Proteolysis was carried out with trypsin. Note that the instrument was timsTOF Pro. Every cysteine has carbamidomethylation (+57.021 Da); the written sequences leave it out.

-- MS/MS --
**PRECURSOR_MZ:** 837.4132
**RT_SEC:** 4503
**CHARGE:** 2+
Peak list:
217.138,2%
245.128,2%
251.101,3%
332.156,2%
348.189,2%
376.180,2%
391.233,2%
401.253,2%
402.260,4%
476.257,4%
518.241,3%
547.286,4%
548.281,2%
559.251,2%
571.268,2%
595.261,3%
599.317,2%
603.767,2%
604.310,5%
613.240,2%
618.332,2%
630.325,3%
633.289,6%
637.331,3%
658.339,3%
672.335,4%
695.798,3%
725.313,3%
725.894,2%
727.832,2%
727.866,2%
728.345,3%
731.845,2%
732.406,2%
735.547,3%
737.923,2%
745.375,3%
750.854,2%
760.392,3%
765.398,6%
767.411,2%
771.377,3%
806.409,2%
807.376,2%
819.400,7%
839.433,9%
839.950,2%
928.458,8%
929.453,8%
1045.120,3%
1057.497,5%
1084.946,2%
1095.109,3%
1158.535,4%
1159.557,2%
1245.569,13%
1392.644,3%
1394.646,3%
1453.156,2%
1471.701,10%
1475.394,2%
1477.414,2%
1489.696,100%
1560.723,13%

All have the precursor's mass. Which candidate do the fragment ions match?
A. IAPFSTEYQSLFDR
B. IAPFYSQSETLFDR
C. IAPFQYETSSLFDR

IAPFSTEYQSLFDR, choice A.

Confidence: secure
Fragment annotation: {"y5": 637.33, "y6 +Q": 765.40, "y7 +Y": 928.46, "y8 +E": 1057.50, "y9 +T": 1158.54, "y10 +S": 1245.57, "y11 +F": 1392.64, "y12 +P": 1489.70, "y13 +A": 1560.72, "y9-NH3++": 571.27, "y12-H2O": 1471.70, "b6-H2O": 599.32, "int(PF)": 245.13, "int(SLF)": 348.19, "int(PFSTEY)": 725.31, "y7 iso1": 929.45}